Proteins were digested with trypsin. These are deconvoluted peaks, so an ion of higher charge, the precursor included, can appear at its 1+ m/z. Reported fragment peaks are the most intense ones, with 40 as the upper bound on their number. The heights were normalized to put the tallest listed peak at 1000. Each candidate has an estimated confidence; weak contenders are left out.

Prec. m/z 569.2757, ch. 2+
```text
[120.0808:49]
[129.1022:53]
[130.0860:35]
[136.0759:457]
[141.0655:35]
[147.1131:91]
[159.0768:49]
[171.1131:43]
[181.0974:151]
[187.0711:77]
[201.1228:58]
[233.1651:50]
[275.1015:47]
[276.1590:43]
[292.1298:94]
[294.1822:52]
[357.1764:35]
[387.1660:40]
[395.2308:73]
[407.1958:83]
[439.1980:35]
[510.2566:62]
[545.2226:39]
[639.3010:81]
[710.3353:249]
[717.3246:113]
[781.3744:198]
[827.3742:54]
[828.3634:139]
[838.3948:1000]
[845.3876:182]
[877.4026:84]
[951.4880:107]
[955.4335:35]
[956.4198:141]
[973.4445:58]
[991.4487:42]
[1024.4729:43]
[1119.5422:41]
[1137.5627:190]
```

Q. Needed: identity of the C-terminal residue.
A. Lysine, i.e. K.

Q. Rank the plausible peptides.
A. ADIGAAEDTFK, 99%

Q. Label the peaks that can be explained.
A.
838.3948 → y8
710.3353 → y6
781.3744 → y7
951.4880 → y9
147.1131 → y1
639.3010 → y5
187.0711 → b2
395.2308 → y3
510.2566 → y4
129.1022 → y1-H2O
294.1822 → y2
120.0808 → Imm-F
159.0768 → a2
171.1131 → int. IG
991.4487 → b10
130.0860 → y1-NH3
357.1764 → b4